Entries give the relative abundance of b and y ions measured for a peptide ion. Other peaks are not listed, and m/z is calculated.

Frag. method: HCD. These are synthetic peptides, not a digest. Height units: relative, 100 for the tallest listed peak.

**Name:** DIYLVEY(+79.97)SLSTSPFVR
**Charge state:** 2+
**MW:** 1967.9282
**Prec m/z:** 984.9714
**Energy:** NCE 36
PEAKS
(175.119 33) (y1)
(229.118 68) (b2)
(274.187 4) (y2)
(392.182 100) (b3)
(505.266 29) (b4)
(518.309 50) (y4)
(604.334 5) (b5)
(605.341 38) (y5)
(706.388 30) (y6)
(793.420 59) (y7)
(906.504 18) (y8)
(993.536 38) (y9)
(1236.566 24) (y10)
(1365.609 24) (y11)
(1464.677 24) (y12)
(1577.761 4) (y13)
//

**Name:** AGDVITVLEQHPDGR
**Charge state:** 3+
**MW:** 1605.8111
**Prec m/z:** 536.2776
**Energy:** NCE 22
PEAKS
(129.066 4) (b2)
(232.140 5) (y2)
(244.093 20) (b3)
(343.161 22) (b4)
(355.172 2) (y6^2)
(419.694 5) (y7^2)
(444.220 6) (y4)
(456.245 12) (b5)
(476.236 16) (y8^2)
(525.770 17) (y9^2)
(557.293 3) (b6)
(576.294 96) (y10^2)
(581.279 3) (y5)
(632.836 100) (y11^2)
(656.361 2) (b7)
(682.370 15) (y12^2)
(709.338 3) (y6)
(739.884 15) (y13^2)
(768.394 11) (y14^2)
(838.380 2) (y7)
(951.464 2) (y8)
//

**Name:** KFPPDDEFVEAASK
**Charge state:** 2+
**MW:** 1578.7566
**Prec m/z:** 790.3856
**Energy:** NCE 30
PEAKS
(147.113 3) (y1)
(234.145 4) (y2)
(276.171 4) (b2)
(305.182 2) (y3)
(376.219 3) (y4)
(505.262 2) (y5)
(604.278 5) (y11^2)
(652.804 100) (y12^2)
(673.817 2) (b12^2)
(726.338 3) (y13^2)
(1110.495 2) (y10)
(1207.548 10) (y11)
(1304.600 12) (y12)
//

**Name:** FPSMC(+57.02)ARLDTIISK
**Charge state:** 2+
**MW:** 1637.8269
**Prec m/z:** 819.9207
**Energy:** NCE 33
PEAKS
(147.113 33) (y1)
(234.145 100) (y2)
(245.128 15) (b2)
(332.160 10) (b3)
(347.229 36) (y3)
(460.313 3) (y4)
(539.744 9) (b9^2)
(561.361 17) (y5)
(590.268 26) (b10^2)
(646.810 16) (b11^2)
(697.860 7) (y12^2)
(703.352 6) (b12^2)
(746.387 36) (y13^2)
(850.370 5) (b7)
(945.573 4) (y8)
(1078.481 32) (b9)
(1176.641 7) (y10)
(1179.529 28) (b10)
(1292.613 42) (b11)
(1307.681 6) (y11)
(1394.713 14) (y12)
(1405.697 32) (b12)
//

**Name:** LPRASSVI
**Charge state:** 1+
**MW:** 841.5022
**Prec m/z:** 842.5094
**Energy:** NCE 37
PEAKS
(211.144 7) (b2)
(367.245 21) (b3)
(438.282 3) (b4)
(525.314 5) (b5)
(612.346 9) (b6)
(632.373 12) (y6)
(711.415 12) (b7)
(729.425 100) (y7)
//

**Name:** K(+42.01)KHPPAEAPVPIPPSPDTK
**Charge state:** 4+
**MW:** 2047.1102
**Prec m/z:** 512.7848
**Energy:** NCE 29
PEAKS
(147.113 2) (y1)
(248.160 13) (y2)
(322.666 1) (y6^2)
(333.519 2) (b9^3)
(371.193 36) (y7^2)
(451.248 18) (b8^2)
(460.240 6) (y4)
(499.775 25) (b9^2)
(533.319 1) (b4)
(547.272 3) (y5)
(549.309 100) (b10^2)
(597.835 14) (b11^2)
(644.325 17) (y6)
(654.377 12) (b12^2)
(741.378 53) (y7)
(830.452 1) (b7)
(901.489 4) (b8)
(1097.610 4) (b10)
//

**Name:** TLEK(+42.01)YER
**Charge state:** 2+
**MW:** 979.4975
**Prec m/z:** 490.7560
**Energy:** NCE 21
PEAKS
(175.119 5) (y1)
(215.139 43) (b2)
(304.162 5) (y2)
(344.182 6) (b3)
(383.690 17) (y5^2)
(440.232 14) (y6^2)
(467.225 15) (y3)
(514.287 4) (b4)
(637.330 22) (y4)
(677.350 1) (b5)
(766.373 100) (y5)
(806.393 1) (b6)
(879.457 3) (y6)
//

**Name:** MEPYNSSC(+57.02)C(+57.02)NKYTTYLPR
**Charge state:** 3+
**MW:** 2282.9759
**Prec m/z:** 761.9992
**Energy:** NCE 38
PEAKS
(175.119 58) (y1)
(261.090 42) (b2)
(272.172 58) (y2)
(385.256 29) (y3)
(548.319 23) (y4)
(649.367 44) (y5)
(658.327 6) (y10^2)
(738.342 14) (y11^2)
(750.414 100) (y6)
(781.858 14) (y12^2)
(825.374 16) (y13^2)
(882.396 21) (y14^2)
(913.478 83) (y7)
(963.927 16) (y15^2)
(1012.454 6) (y16^2)
(1041.573 23) (y8)
(1155.616 22) (y9)
(1315.646 14) (y10)
(1475.677 5) (y11)
//